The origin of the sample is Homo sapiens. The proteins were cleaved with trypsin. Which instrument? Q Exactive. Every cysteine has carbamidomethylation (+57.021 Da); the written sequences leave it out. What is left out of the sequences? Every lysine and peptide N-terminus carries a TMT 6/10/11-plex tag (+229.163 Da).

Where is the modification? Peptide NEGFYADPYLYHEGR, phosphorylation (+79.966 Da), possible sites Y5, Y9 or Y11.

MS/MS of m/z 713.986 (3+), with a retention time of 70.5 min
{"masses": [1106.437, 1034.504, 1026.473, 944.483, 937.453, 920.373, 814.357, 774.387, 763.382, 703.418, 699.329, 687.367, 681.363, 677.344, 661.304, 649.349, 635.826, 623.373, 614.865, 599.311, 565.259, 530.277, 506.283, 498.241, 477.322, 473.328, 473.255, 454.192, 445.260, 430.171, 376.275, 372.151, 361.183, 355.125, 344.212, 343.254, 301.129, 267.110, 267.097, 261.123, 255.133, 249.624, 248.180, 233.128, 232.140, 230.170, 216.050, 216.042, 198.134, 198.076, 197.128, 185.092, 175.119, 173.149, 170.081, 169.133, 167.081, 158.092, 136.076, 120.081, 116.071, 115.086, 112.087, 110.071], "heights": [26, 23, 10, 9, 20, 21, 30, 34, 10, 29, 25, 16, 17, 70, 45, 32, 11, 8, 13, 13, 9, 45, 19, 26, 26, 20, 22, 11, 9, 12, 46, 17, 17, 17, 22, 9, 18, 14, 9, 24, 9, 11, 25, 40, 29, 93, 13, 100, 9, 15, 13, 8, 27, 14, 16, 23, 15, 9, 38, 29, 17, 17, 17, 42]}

Y5 accounts for b5 at 920.373, y8 at 1034.504 and b7 at 1106.437, which Y9 cannot do. For y5 at 661.304, y6 at 774.387 and b7 at 1106.437, Y5 gives a match and placement on Y11 gives none. Modification site Y5, peptide NEGFY(+79.97)ADPYLYHEGR.

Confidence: confident
What each peak is: 175.119 (y1), 232.140 (y2), 361.183 (y3), 498.241 (y4), 249.624 (y4^2), 661.304 (y5), 774.387 (y6), 937.453 (y7), 1034.504 (y8), 344.212 (b1), 473.255 (b2), 530.277 (b3), 677.344 (b4), 920.373 (b5), 1106.437 (b7), 158.092 (y1-17), 445.260 (a2), 649.349 (a4), 430.171 (int YHE), 110.071 (immonium H), 112.087 (immonium R-17), 120.081 (immonium F), 136.076 (immonium Y), 216.042 (immonium Y(ph)), 230.170 (tag ion)